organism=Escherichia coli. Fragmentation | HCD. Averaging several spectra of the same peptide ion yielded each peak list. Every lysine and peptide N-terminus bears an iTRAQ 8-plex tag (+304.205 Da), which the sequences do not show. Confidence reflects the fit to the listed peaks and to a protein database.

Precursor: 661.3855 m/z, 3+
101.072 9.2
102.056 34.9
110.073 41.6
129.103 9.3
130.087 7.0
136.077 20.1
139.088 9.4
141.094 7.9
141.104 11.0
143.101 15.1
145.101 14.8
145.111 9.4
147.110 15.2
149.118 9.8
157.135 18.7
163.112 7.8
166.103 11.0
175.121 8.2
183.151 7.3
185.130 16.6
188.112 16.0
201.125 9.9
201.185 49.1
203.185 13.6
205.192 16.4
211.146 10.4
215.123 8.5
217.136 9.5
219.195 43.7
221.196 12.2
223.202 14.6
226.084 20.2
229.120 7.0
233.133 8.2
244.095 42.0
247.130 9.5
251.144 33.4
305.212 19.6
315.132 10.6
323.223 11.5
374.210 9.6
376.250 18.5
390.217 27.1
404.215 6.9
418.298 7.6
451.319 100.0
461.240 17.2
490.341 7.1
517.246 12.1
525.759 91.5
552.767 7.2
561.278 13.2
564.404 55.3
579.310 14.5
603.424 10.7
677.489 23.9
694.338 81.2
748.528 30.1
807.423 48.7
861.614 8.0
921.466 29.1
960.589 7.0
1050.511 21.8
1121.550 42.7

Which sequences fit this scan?
1. Q[Gln->pyro-Glu]YDINEAIALLK: 99%

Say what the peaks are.
102.056: immonium E; 136.077: immonium Y; 305.212: intact tag; 315.132: internal NEA; 451.319: y1; 564.404: y2; 579.310: b2; 677.489: y3; 694.338: b3; 748.528: y4; 807.423: b4; 861.614: y5; 921.466: b5; 1050.511: b6; 1121.550: b7

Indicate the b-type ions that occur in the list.
b2, b3, b4, b5, b6 and b7.

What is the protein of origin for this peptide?
Large ribosomal subunit protein uL1 (rplA, P0A7L0), residues 20 to 31.

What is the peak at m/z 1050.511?
m/z: 1050.511 | Ion: b6 | Description: the first 6 residues (QYDINE), charge 1+